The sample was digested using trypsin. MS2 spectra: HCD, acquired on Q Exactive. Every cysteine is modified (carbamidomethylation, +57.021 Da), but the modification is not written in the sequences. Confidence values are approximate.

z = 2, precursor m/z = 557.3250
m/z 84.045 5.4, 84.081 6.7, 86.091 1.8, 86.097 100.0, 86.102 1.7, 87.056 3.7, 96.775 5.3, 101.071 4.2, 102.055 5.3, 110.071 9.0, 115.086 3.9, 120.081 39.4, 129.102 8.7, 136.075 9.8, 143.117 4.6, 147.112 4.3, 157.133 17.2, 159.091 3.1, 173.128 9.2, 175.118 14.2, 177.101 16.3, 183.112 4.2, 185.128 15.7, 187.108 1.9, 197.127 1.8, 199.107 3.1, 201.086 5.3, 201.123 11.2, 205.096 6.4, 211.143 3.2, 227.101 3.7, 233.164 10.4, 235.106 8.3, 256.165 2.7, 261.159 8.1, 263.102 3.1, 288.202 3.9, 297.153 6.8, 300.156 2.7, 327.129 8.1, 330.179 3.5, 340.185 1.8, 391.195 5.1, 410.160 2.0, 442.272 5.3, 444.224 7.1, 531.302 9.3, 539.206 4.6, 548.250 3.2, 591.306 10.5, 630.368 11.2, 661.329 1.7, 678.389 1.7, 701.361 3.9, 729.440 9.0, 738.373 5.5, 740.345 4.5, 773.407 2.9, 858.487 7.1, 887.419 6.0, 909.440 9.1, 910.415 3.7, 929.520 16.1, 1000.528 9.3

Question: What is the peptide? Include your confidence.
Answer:
- IAAEVVGWLR: secure, 99%

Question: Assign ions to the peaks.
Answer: 84.045 [imm. E-H2O], 86.097 [imm. L/I], 102.055 [imm. E], 157.133 [a2], 159.091 [imm. W], 175.118 [y1], 185.128 [b2], 256.165 [b3], 288.202 [y2], 300.156 [int AEV], 531.302 [y4], 630.368 [y5], 729.440 [y6], 858.487 [y7], 929.520 [y8]